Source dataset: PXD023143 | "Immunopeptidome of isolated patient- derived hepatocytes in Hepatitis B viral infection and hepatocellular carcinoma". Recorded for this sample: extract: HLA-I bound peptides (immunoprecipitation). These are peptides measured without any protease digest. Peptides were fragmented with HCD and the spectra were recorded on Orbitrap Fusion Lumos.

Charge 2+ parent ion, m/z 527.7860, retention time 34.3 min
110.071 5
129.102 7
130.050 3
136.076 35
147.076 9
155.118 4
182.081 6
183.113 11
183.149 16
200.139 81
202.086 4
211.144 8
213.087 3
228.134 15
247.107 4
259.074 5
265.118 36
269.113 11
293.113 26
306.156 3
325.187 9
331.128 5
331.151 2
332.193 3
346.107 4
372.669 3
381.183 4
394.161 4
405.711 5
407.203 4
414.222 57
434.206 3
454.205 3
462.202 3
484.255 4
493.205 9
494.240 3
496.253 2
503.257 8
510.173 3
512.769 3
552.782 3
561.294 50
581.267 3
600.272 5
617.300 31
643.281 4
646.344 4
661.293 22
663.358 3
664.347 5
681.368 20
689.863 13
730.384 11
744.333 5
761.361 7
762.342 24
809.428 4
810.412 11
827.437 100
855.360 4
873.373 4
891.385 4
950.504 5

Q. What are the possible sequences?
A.
  NLPINGNGKQ - almost certain

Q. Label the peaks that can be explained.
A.
827.437	y8
200.139	a2
414.222	y8++
617.300	y6
183.149	LP-CO internal
228.134	b2
730.384	y7
810.412	y8-NH3
147.076	y1
325.187	b3
211.144	LP internal
503.257	y5
600.272	y6-NH3
405.711	y8-NH3++
130.050	y1-NH3
332.193	y3
496.253	PINGN internal
Probably mixed in: YETPAHSSY [z=2] - y1 182.081, y2 269.113, b2 293.113, b3 394.161, y4 493.205, y6 661.293, y7 762.342, b8 873.373, y8 891.385